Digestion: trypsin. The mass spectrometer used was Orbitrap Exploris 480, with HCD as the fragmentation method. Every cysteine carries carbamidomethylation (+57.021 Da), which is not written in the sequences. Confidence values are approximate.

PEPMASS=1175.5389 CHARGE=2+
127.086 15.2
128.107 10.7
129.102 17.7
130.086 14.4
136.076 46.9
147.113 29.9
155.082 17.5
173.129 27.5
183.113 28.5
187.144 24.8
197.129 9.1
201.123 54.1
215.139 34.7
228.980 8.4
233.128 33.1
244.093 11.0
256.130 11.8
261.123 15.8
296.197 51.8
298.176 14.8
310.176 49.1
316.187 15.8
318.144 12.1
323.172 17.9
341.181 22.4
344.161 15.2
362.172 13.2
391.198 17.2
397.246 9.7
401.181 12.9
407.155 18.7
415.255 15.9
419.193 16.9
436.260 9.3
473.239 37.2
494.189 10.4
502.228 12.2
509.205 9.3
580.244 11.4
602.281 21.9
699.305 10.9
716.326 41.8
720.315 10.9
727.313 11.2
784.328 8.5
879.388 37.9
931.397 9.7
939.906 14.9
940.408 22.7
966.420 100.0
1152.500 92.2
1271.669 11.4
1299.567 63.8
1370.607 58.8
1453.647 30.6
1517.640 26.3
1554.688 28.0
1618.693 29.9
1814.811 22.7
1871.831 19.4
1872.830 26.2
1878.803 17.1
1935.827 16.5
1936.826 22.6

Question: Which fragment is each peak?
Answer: {"147.113": "y1 +K", "310.176": "y2 +Y", "473.239": "y3 +Y", "602.281": "y4 +E", "716.326": "y5 +N", "879.388": "y6 +Y", "966.420": "y7 +S", "1152.500": "y8 +W", "1517.640": "y11 +MAY", "1618.693": "y12 +T", "1878.803": "y14 +PY", "939.906": "y14²⁺", "1935.827": "y15 +G", "201.123": "b2 +VT", "415.255": "b4 +IT", "129.102": "y1-H2O", "130.086": "y1-NH3", "699.305": "y5-NH3", "931.397": "y14-NH3²⁺", "183.113": "b2-H2O", "296.197": "b3-H2O", "397.246": "b4-H2O", "173.129": "a2", "127.086": "int(GP-CO)", "155.082": "int(GP)", "187.144": "int(TI-CO)", "197.129": "int(TI-H2O)", "215.139": "int(TI)", "233.128": "int(PY-CO)", "244.093": "int(NE)", "256.130": "int(TGP)", "261.123": "int(PY)", "298.176": "int(TIT-H2O)", "316.187": "int(TIT)", "318.144": "int(GPY)", "344.161": "int(PYT-H2O)", "362.172": "int(PYT)", "407.155": "int(YNE)", "419.193": "int(TGPY)", "494.189": "int(SYNE)", "727.313": "int(PYTMAY)", "136.076": "imm Y", "940.408": "y14²⁺ iso1", "1936.826": "y15 iso1"}

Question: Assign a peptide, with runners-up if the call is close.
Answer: VTITGPYTMAYWSYNEYYK (confidence 99%)

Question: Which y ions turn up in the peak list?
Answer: y1, y2, y3, y4, y5, y6, y7, y8, y11, y12, y14 and y15.

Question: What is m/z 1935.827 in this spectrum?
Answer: mz=1935.827; ion=y15; description=the last 15 residues (GPYTMAYWSYNEYYK), charge 1+

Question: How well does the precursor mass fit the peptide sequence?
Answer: Calculated m/z: 1175.5405; error: -1.3 ppm.

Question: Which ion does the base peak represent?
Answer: Peak at m/z 966.420, assigned y7: the last 7 residues (SYNEYYK), charge 1+.